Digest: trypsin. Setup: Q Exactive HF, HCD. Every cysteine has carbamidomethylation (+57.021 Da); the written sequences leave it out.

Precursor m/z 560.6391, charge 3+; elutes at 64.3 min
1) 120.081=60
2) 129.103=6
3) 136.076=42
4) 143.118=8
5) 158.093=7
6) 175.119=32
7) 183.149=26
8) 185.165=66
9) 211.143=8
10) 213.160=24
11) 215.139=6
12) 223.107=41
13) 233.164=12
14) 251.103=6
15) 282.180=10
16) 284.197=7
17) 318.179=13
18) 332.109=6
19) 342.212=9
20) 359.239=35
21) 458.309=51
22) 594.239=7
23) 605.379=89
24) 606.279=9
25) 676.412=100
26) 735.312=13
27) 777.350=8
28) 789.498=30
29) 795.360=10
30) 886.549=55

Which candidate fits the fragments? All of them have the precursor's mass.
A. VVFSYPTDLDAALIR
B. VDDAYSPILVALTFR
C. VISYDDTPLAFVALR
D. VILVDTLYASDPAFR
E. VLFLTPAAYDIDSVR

Answer: C, VISYDDTPLAFVALR.

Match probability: 0.99
Fragment matches: 120.081 -> Imm-F, 136.076 -> Imm-Y, 158.093 -> y1-NH3, 175.119 -> y1, 183.149 -> internal PL-CO, 185.165 -> a2, 211.143 -> internal PL, 213.160 -> b2, 223.107 -> internal SY-CO, 251.103 -> internal SY, 282.180 -> b3-H2O, 284.197 -> internal VAL, 318.179 -> internal AFV, 332.109 -> internal DDT, 342.212 -> y3-NH3, 359.239 -> y3, 458.309 -> y4, 605.379 -> y5, 676.412 -> y6, 789.498 -> y7, 886.549 -> y8